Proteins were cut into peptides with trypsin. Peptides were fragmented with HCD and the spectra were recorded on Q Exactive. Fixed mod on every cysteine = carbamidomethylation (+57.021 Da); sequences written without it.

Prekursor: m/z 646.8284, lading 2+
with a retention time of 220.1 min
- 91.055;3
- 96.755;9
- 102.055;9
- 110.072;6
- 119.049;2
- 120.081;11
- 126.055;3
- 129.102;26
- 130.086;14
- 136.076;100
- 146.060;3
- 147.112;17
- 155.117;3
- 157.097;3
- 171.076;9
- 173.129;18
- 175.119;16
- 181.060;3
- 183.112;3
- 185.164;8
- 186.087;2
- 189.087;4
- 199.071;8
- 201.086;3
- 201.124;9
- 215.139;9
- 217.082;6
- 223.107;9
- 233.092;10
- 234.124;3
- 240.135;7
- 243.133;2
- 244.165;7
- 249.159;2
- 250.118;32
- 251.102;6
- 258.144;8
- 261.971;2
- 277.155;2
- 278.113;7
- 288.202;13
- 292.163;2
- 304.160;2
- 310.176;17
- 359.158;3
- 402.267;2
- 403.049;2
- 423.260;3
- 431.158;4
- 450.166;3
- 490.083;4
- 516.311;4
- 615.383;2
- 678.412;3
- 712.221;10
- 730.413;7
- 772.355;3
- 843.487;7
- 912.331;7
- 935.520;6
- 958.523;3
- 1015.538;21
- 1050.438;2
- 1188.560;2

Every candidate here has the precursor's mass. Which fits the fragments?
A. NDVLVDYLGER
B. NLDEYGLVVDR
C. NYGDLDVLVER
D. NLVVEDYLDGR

Chosen: C (NYGDLDVLVER). b and y ions matched to peaks: 2 for A, 1 for B, 10 for C and 1 for D.

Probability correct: 0.99
Assignments: 102.055 (E immonium), 136.076 (Y immonium), 175.119 (y1), 250.118 (a2), 278.113 (b2), 304.160 (y2), 450.166 (b4), 516.311 (y4), 615.383 (y5), 730.413 (y6), 843.487 (y7), 958.523 (y8), 1015.538 (y9)